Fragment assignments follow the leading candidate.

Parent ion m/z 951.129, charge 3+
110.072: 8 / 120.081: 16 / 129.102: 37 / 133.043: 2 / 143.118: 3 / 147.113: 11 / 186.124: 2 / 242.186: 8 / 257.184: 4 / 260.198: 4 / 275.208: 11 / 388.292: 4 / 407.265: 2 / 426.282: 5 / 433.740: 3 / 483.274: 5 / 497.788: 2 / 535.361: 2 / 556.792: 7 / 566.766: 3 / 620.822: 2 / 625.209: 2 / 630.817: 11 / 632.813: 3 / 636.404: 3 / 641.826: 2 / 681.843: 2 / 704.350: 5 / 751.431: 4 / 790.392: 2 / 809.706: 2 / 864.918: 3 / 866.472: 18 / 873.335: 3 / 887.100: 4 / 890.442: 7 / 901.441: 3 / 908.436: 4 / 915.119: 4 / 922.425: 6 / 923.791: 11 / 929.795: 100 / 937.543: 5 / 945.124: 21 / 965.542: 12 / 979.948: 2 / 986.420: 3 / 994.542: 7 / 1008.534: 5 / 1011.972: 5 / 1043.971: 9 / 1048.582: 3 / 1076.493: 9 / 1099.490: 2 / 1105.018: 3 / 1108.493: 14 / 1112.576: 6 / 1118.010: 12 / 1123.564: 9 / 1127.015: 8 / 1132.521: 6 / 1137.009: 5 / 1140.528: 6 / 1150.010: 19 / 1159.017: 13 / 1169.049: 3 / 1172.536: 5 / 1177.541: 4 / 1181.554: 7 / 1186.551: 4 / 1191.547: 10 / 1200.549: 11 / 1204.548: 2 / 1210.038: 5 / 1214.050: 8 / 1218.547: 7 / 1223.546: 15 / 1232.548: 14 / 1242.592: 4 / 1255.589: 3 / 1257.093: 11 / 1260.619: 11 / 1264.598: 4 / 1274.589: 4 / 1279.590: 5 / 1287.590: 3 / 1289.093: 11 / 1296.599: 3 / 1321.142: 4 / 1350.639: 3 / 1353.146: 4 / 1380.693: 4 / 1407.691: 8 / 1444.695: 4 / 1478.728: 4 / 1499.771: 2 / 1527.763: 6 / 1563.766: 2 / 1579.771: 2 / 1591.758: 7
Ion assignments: 147.113 -> y1 | 275.208 -> y2 | 388.292 -> y3 | 535.361 -> y4 | 636.404 -> y5 | 1008.534 -> y8 | 1123.564 -> y9 | 1260.619 -> y10 | 630.817 -> y10++ | 1407.691 -> y11 | 704.350 -> y11++ | 1478.728 -> y12 | 1579.771 -> y13 | 790.392 -> y13++ | 426.282 -> b3 | 866.472 -> b7 | 433.740 -> b7++ | 965.542 -> b8 | 483.274 -> b8++ | 1112.576 -> b9 | 556.792 -> b9++ | 1444.695 -> b12 | 1591.758 -> b13 | 864.918 -> b14++ | 922.425 -> b15++ | 1043.971 -> b17++ | 1108.493 -> b18++ | 1159.017 -> b19++ | 1232.548 -> b20++ | 1289.093 -> b21++ | 1353.146 -> b22++ | 129.102 -> y1-H2O | 1204.548 -> y20-H2O++ | 1048.582 -> b9-CH4SO | 1255.589 -> b10-NH3 | 1380.693 -> b12-CH4SO | 1527.763 -> b13-CH4SO | 1099.490 -> b18-H2O++ | 1150.010 -> b19-H2O++ | 1223.546 -> b20-H2O++ | 143.118 -> a1 | 242.186 -> a2 | 937.543 -> a8 | 1563.766 -> a13 | 929.795 -> parent-CH4SO+++ | 945.124 -> parent-H2O+++ | 110.072 -> H immonium | 120.081 -> F immonium | 133.043 -> C(cam) immonium
Top hit: (+57.02)-LVRPEVDVM(+15.99)C(+57.02)TAFHDNEETFLKK
P(correct): 0.50

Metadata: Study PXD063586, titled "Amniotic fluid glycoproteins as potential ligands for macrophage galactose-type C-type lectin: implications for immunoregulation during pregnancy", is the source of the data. Taxonomy: Homo sapiens. The peptides come from proteins digested with trypsin. The data come from Orbitrap Exploris 480.